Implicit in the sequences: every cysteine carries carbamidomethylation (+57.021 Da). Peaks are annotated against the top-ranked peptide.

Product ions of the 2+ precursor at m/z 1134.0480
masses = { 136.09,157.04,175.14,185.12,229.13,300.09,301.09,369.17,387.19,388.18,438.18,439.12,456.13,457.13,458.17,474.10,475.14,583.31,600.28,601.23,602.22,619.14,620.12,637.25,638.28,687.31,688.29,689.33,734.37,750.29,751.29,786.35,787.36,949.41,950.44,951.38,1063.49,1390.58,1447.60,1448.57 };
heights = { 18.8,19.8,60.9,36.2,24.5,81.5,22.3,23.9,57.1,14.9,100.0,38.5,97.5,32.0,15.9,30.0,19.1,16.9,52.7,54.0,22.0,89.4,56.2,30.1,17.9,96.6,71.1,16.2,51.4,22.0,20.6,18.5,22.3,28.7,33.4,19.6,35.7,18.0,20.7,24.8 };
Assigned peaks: 136.09 immonium Y; 157.04 a2+ or y1-H2O+; 175.14 y1+; 185.12 b2+; 300.09 b3+; 369.17 b4-H2O+; 387.19 b4+; 388.18 b4+ isotope; 456.13 b5-H2O+; 457.13 b5-H2O+ isotope; 474.10 b5+; 583.31 y5-NH3+; 600.28 y5+; 619.14 b6-H2O+; 637.25 b6+; 687.31 y6+; 750.29 b7+; 786.35 y7+; 949.41 y8+
Rank 1: (+26)-SADSSYLAGPDDIYVSPSQIR (very likely)
PTMs: an acetaldehyde adduct on the N-terminus
Calculated mass: 2266.0754 Da
Precursor mass error: +2.7 ppm
Explained intensity: 54%
Cleavages seen: 11 of 20
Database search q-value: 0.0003
Stretches of unproven order: S1-A2, A8-I13, P17-I20

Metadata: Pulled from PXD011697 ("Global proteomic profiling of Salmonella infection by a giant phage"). Source organism: Salmonella phage SPN3US. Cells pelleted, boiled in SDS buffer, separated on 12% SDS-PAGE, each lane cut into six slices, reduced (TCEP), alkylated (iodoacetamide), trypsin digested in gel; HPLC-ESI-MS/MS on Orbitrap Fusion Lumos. Recorded for this sample: material: cells; medium: M9CA medium with glucose. Digestion: trypsin. The experiment used Orbitrap Fusion Lumos as its mass spectrometer. The fragment scans are low resolution (about ±0.5 m/z).